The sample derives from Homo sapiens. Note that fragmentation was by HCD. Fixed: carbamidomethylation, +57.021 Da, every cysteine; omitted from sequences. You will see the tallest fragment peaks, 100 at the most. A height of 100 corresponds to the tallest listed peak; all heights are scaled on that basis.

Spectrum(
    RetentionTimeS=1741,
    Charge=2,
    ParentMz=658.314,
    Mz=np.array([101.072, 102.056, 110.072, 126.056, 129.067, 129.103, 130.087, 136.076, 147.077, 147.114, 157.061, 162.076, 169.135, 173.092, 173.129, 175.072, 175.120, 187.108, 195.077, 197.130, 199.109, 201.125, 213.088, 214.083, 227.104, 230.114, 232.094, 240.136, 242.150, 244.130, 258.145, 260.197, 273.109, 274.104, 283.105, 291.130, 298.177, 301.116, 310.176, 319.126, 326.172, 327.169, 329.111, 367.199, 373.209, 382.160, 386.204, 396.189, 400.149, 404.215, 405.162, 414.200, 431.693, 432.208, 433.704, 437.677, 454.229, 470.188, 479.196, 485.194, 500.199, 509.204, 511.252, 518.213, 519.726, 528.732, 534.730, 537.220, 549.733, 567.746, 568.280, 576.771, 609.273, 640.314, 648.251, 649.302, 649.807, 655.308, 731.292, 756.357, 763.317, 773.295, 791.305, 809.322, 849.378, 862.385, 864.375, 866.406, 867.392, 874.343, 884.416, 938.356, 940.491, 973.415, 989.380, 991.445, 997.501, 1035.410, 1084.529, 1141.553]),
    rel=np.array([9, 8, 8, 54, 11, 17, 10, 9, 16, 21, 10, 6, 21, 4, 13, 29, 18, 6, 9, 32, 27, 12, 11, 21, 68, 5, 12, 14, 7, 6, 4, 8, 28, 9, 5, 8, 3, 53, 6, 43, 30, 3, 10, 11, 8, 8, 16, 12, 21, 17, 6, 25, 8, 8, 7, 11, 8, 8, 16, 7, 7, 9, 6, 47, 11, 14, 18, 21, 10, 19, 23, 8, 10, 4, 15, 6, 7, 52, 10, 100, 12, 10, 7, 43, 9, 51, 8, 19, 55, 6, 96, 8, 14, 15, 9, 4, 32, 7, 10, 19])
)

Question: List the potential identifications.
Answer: SSGSIQTSGGSGYK
Estimated confidence: 0.99

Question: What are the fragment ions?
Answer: 101.072 = imm(Q) | 129.103 = y(1)-H2O | 130.087 = y(1)-NH3 | 136.076 = imm(Y) | 147.077 = a(2) | 147.114 = y(1) | 157.061 = b(2)-H2O | 173.129 = internal SI-CO | 175.072 = b(2) | 201.125 = internal SI | 214.083 = b(3)-H2O | 230.114 = internal QT | 232.094 = b(3) | 240.136 = internal GSI-H2O | 242.150 = internal IQ | 258.145 = internal GSI | 291.130 = a(4) | 301.116 = b(4)-H2O | 310.176 = y(2) | 319.126 = b(4) | 367.199 = y(3) | 386.204 = internal GSIQ | 404.215 = a(5) | 414.200 = b(5)-H2O | 432.208 = b(5) | 433.704 = y(9)-H2O^2 | 454.229 = y(4) | 511.252 = y(5) | 568.280 = y(6) | 649.302 = precursor-H2O^2 | 649.807 = precursor-NH3^2 | 655.308 = y(7) | 756.357 = y(8) | 866.406 = y(9)-H2O | 867.392 = y(9)-NH3 | 884.416 = y(9) | 997.501 = y(10) | 1084.529 = y(11) | 1141.553 = y(12)

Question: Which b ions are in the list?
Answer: b2, b3, b4 and b5.